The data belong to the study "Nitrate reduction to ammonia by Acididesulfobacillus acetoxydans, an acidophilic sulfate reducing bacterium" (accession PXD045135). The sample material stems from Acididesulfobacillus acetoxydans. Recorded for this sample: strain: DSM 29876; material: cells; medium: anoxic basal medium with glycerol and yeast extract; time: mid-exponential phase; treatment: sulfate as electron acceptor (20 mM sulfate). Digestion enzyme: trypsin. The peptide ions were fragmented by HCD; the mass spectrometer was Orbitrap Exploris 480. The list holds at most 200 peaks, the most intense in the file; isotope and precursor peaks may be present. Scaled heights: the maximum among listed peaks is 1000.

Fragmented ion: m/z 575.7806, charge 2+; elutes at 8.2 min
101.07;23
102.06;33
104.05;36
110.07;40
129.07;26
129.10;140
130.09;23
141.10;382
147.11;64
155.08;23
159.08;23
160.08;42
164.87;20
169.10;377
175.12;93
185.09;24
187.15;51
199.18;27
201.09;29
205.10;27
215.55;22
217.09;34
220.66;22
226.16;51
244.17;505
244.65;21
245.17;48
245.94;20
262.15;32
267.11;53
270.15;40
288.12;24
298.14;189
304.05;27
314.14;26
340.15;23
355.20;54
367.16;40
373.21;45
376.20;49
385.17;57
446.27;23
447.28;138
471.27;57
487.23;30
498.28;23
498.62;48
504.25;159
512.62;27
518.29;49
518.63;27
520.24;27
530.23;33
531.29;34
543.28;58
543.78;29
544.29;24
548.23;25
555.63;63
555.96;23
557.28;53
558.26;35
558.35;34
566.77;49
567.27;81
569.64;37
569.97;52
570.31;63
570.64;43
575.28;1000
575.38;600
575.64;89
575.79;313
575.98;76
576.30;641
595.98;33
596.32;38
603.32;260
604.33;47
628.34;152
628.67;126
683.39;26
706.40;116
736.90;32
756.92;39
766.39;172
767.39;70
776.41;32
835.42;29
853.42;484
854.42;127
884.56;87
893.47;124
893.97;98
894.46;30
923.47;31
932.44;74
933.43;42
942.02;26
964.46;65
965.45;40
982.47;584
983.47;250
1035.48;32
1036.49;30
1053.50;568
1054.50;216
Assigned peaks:
175.12 y1
262.15 y2
376.20 y3
504.25 y4
603.32 y5
766.39 y6
853.42 y7
982.47 y8
1053.50 y9
169.10 b2
298.14 b3
385.17 b4
487.23 y4-NH3
964.46 y8-H2O
965.45 y8-NH3
367.16 b4-H2O
530.23 b5-H2O
141.10 a2
270.15 a3
566.77 precursor-H2O++
575.79 precursor++
201.09 internal AE
288.12 internal AES
101.07 imm(Q)
102.06 imm(E)
604.33 y5 isotope
767.39 y6 isotope
854.42 y7 isotope
983.47 y8 isotope
1054.50 y9 isotope
Suggested sequence: PAESYVQNSR (firm)
Chemical formula: C48H75N15O18
Precursor error: +4.5 ppm
Share of listed intensity explained: 44%